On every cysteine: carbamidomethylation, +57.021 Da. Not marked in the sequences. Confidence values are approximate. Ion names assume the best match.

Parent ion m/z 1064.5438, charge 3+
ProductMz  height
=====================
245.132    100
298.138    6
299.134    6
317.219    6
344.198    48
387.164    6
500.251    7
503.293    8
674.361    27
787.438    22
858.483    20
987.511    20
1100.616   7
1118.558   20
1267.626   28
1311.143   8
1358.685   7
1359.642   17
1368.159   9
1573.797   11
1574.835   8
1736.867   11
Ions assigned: 245.132 [b2]; 299.134 [internal NSP]; 317.219 [y3]; 344.198 [b3]; 387.164 [internal PTGM]; 500.251 [internal PTGMI]; 503.293 [y4]; 674.361 [y6]; 787.438 [y7]; 858.483 [y8]; 987.511 [y9]; 1100.616 [y10]; 1118.558 [y20(2+)]; 1267.626 [y23(2+)]; 1311.143 [y24(2+)]; 1358.685 [y12]; 1359.642 [y25-NH3(2+)]; 1368.159 [y25(2+)]; 1573.797 [y14]; 1736.867 [y15]
Peptide candidates: {"MIVLNSPSNPTGMIYSKEELEAIGNWAVK": "99%"}
Modified residues: none
Formula: C142H227N35O44S2
Calculated monoisotopic mass: 3190.6043 Da
Matched intensity: 97%
Cleavages seen: 16 of 28
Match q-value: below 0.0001
Taxon: Streptococcus mutans

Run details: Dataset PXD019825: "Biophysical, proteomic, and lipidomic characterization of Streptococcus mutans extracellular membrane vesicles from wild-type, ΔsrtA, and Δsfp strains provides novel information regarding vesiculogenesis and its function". The sample under study is from Streptococcus mutans serotype C. Conditions of this sample: material: cytoplasmic membrane; medium: Terleckyj defined medium; genotype: sfp deletion. Proteins were subjected to digestion with trypsin. Run on Q Exactive HF.